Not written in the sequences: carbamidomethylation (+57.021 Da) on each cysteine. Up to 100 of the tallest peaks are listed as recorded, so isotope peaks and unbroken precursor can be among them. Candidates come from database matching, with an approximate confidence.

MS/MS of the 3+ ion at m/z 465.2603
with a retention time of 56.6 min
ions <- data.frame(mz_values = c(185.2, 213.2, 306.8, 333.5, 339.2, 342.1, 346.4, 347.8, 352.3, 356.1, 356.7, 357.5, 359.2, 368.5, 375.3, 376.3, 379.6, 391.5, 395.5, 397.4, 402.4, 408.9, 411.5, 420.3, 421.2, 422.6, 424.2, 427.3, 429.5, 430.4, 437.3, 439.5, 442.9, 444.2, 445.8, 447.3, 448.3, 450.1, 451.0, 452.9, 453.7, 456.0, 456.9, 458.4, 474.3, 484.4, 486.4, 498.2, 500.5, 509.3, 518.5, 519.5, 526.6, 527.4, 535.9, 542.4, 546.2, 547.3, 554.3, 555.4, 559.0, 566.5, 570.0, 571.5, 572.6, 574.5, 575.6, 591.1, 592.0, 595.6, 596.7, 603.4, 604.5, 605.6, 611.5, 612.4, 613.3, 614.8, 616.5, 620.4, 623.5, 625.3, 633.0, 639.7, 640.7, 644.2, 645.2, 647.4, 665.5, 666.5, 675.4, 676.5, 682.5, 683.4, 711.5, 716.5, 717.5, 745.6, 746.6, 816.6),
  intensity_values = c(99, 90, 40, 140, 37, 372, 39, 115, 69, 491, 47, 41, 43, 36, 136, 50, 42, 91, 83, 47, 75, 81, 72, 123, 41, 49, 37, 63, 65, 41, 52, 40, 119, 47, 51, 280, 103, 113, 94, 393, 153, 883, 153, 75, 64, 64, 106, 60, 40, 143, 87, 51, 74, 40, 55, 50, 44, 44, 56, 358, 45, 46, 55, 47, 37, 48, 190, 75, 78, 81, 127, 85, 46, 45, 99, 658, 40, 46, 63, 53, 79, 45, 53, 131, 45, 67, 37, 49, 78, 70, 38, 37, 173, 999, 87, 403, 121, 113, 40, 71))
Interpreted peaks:
m/z 484.4: y(4)
m/z 555.4: y(5)
m/z 683.4: y(6)
m/z 342.1: y(6)^2+
m/z 612.4: b(5)
m/z 711.5: b(6)
m/z 356.1: b(6)^2+
m/z 420.3: b(7)^2+
m/z 456.0: b(8)^2+
m/z 611.5: b(11)-18^2+
m/z 613.3: b(5) iso1
Interpretation: DK[Label:13C(6)15N(2)]VNFVQAEVTK[Label:13C(6)15N(2)], probability 99%
Chemical formula: C49[13C]12H100N12[15N]4O20 | Monoisotopic mass: 1392.7584 Da | Source protein: Type II NADH:quinone oxidoreductase (SAV0941, Q99VE0) | Measured neutral mass: 1392.759 Da | Stretches of unproven order: D1-F5, E9-K12

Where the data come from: In terms of species, the sample is from Staphylococcus aureus subsp. aureus str. Newman. Proteins were cut into peptides with trypsin. Note that fragmentation was by CID. Expect fragment mass errors of up to 0.5 m/z.